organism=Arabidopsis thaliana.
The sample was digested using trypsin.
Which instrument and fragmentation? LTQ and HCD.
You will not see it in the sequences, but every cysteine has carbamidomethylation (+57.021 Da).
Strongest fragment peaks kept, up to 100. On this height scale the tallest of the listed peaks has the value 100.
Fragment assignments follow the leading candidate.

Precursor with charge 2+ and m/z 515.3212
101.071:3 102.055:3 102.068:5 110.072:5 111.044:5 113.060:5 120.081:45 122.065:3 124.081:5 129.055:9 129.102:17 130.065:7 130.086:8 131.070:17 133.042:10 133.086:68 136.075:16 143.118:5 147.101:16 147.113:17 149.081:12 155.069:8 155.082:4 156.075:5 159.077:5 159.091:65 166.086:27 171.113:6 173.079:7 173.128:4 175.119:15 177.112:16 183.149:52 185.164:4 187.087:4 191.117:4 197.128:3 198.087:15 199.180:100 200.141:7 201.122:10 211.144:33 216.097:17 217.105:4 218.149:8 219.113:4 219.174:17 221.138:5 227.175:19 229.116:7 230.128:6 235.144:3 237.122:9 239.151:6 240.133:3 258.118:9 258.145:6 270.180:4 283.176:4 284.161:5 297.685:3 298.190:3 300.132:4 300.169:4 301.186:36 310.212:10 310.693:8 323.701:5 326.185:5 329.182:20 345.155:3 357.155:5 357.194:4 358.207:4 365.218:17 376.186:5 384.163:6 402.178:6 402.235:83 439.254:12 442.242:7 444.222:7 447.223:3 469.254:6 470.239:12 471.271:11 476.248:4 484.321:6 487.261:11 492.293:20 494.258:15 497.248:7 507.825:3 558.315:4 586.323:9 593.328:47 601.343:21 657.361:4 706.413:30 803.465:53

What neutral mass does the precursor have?
In daltons, 1028.628, from (m/z − 1.00728) × 2.

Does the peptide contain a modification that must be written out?
No.

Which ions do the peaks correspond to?
147.113 (y1), 218.149 (y2), 365.218 (y3), 494.258 (y4), 593.328 (y5), 706.413 (y6), 803.465 (y7), 402.235 (y7++), 227.175 (b2), 129.102 (y1-H2O), 130.086 (y1-NH3), 200.141 (y2-H2O), 201.122 (y2-NH3), 476.248 (y4-H2O), 199.180 (a2), 310.212 (internal-PLV), 376.186 (internal-VEF), 439.254 (internal-PLVE), 447.223 (internal-VEFA), 586.323 (internal-PLVEF), 657.361 (internal-PLVEFA), 102.055 (immonium E), 120.081 (immonium F)

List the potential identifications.
LIPLVEFAK
ID confidence: 99%